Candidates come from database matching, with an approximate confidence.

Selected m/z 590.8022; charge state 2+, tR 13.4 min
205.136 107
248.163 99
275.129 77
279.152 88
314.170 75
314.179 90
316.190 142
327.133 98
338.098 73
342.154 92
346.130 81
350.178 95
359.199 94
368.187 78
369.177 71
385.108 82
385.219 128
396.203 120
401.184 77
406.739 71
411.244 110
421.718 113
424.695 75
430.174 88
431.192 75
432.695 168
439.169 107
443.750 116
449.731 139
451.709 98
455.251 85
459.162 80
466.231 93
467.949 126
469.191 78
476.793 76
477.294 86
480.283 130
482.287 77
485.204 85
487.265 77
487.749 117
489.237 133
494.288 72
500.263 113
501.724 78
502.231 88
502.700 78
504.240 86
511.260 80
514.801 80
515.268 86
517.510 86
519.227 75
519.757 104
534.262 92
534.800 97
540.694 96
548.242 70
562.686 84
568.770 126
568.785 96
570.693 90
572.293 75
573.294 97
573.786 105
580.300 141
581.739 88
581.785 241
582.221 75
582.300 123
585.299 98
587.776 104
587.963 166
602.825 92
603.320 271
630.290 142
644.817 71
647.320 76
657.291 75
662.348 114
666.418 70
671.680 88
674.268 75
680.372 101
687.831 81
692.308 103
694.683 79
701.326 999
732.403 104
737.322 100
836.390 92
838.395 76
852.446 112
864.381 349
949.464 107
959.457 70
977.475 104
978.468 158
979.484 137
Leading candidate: LRDGGSDYLGK
ID confidence: high
Chemical formula: C50H81N15O18 | Cleavages seen: 5 of 10 | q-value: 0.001 | Termini: one end was not made by the enzyme
Fragment matches: b7+ (701.326), b8+ (864.381), p-H2O++ (581.785), b8++ (432.695), b9++ (489.237), y4+ (480.283), b3+ (385.219), b9+ (977.475), b7-H2O++ (342.154), y10++ (534.262), a8+ (836.390), b3-NH3+ (368.187), b9-H2O+ (959.457)

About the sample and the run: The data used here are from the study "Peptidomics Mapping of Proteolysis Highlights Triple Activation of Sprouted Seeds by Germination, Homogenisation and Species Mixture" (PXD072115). What were the spectra measured on? timsTOF Pro.